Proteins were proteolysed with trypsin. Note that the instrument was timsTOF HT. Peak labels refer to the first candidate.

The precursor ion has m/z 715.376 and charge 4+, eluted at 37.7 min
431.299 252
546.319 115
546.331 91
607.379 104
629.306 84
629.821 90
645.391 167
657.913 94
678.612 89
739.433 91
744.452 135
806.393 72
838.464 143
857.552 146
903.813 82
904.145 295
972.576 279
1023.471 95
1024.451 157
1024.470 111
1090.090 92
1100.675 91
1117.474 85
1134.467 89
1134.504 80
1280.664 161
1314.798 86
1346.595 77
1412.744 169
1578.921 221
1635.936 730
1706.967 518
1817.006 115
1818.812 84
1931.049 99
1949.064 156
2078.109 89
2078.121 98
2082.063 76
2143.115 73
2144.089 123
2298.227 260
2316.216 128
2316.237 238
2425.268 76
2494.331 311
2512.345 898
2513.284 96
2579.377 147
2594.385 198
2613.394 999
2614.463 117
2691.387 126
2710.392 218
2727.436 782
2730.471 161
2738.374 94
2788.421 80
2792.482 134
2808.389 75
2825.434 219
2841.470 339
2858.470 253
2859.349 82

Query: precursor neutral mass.
Multiplying (m/z − 1.00728) by 4 gives a neutral mass of 2857.475 Da.

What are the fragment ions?
- 431.299: y4
- 546.319: y5 +D
- 645.391: y6 +V
- 744.452: y7 +V
- 857.552: y8 +I
- 972.576: y9 +D
- 1100.675: y10 +K
- 607.379: y11²⁺ +L
- 1314.798: y12 +T
- 657.913: y12²⁺
- 739.433: y13²⁺ +Y
- 1578.921: y14 +T
- 1635.936: y15 +G
- 1706.967: y16 +A
- 1949.064: y18 +NQ
- 2078.109: y19 +E
- 1090.090: y20²⁺ +T
- 2316.216: y21 +H
- 2512.345: y23 +PV
- 2613.394: y24 +T
- 2727.436: y25 +N
- 1024.451: b9
- 1817.006: y17-H2O
- 1931.049: y18-H2O
- 2298.227: y21-H2O
- 2494.331: y23-H2O
- 2710.392: y25-NH3
- 1134.504: b10-H2O
- 2858.470: prec

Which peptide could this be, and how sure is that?
* MNTPVHTENQAGTYTLKDIVVDGVKK	0.99

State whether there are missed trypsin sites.
Uncut after K17 and K25; total 2.

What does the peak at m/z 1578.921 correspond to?
The peak at m/z 1578.921 is assigned to y14, which represents the last 14 residues (TYTLKDIVVDGVKK), charge 1+.

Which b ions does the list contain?
b9.